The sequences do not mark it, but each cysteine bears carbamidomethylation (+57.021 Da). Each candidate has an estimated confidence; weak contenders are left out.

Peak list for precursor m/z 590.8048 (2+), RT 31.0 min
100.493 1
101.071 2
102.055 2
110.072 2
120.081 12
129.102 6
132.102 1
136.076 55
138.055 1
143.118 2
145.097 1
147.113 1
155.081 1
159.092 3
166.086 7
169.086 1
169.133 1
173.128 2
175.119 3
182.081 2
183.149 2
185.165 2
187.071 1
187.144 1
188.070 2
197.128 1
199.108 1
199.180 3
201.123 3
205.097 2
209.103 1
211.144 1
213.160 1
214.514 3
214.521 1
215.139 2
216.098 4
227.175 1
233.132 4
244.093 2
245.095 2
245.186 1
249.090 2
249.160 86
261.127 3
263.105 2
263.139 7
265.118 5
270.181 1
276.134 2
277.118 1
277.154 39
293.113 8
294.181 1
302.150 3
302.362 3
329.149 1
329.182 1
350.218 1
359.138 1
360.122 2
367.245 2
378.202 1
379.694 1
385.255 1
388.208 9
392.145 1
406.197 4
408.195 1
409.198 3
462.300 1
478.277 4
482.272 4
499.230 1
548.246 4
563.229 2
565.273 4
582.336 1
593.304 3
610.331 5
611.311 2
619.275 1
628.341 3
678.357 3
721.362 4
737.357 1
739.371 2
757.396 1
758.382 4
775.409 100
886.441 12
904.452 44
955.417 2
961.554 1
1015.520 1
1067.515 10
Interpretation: LYEPLRDQF
How sure: very strong, 99%
Also possible: none
Mods: none
Formula: C55H81N13O16
Precursor mass error: +2.2 ppm
Backbone bonds with an ion: 6 of 8
Precursor neutral mass: 1179.595 Da
Termini: one end was not made by the enzyme
Stretches of unproven order: R6-Q8
Fragment ions: 101.071 Imm-Q; 102.055 Imm-E; 120.081 Imm-F; 136.076 Imm-Y; 166.086 y1; 183.149 int. PL-CO; 211.144 int. PL; 216.098 int. DQ-CO; 244.093 int. DQ; 249.160 a2; 265.118 int. YE-CO; 276.134 y2-H2O; 277.118 y2-NH3; 277.154 b2; 293.113 int. YE; 367.245 int. PLR; 378.202 a3; 379.694 y6-NH3^2; 388.208 y6^2; 392.145 y3-NH3; 406.197 b3; 482.272 int. PLRD; 548.246 y4-NH3; 565.273 y4; 610.331 int. PLRDQ; 678.357 y5; 757.396 y6-H2O; 758.382 y6-NH3; 775.409 y6; 886.441 y7-H2O; 904.452 y7; 1015.520 b8; 1067.515 y8

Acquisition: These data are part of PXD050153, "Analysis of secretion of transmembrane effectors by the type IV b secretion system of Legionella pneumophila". The material is from Legionella pneumophila. Protease: trypsin. Fragmentation by HCD; spectra measured on Q Exactive.